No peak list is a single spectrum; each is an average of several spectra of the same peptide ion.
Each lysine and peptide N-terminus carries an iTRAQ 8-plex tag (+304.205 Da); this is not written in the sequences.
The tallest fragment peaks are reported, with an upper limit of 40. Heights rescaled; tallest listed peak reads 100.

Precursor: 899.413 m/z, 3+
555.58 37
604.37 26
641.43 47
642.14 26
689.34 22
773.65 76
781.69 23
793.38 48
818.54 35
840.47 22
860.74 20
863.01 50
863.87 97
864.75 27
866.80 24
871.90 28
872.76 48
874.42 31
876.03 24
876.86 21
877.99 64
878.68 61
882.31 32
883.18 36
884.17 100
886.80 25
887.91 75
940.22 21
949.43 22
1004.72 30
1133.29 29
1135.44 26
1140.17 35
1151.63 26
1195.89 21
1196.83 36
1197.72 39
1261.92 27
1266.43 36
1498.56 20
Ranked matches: {"IGEVHEGTATMDW[+15.9949]MEQEQER": 0.70, "IGEVHEGTATM[+15.9949]DWMEQEQER": 0.20, "IGEVHEGTATMDWM[+15.9949]EQEQER": 0.05}
The fragments leave the site open.
Source protein: Elongation factor G, chloroplastic (CPEFG, Q9SI75); Residues: 126-145
Identified fragments (best match):
mz,ion
604.37,b3
689.34,y5
773.65,b12++
818.54,y6
840.47,b5
874.42,b13++
940.22,b14++
949.43,y7
1004.72,b15++
1133.29,b17++
1140.17,y19++
1151.63,y8
1261.92,b19++
1266.43,y9
1498.56,y11

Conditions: Sample from Arabidopsis thaliana. Fragmentation was carried out by CID. The fragment scans are low resolution (about ±0.5 m/z).